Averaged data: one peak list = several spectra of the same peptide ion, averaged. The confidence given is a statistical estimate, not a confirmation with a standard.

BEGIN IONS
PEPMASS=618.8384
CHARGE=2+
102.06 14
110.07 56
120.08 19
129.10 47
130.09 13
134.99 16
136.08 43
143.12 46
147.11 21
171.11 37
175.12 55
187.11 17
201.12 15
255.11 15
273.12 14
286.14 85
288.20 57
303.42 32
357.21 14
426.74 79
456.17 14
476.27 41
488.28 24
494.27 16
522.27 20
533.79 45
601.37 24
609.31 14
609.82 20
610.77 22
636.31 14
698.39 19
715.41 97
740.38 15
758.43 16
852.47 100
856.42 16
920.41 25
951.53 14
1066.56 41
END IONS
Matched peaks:
  175.12 y1 +R
  288.20 y2 +L
  488.28 y4 +AE
  601.37 y5 +L
  715.41 y6 +N
  852.47 y7 +H
  426.74 y7++
  951.53 y8 +V
  476.27 y8++
  1066.56 y9 +D
  533.79 y9++
  171.11 b2 +AV
  286.14 b3 +D
  522.27 b5 +VH
  636.31 b6 +N
  698.39 y6-NH3
  143.12 a2
  494.27 a5
  102.06 imm. E
  110.07 imm. H
Sequences that fit:
#1 AVDVHNLAELR 99%
Monoisotopic mass: 1235.6622 Da | Explained intensity: 68% | Bond coverage: 8 of 10 | From protein: Poly-beta-1,6-N-acetyl-D-glucosamine export protein (pgaA, P69434) | Position in protein: 511-521 | Organism: Escherichia coli | Stretches of unproven order: A1-V2, A8-E9

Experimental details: Taxon: Escherichia coli. Ion dissociation was performed by HCD.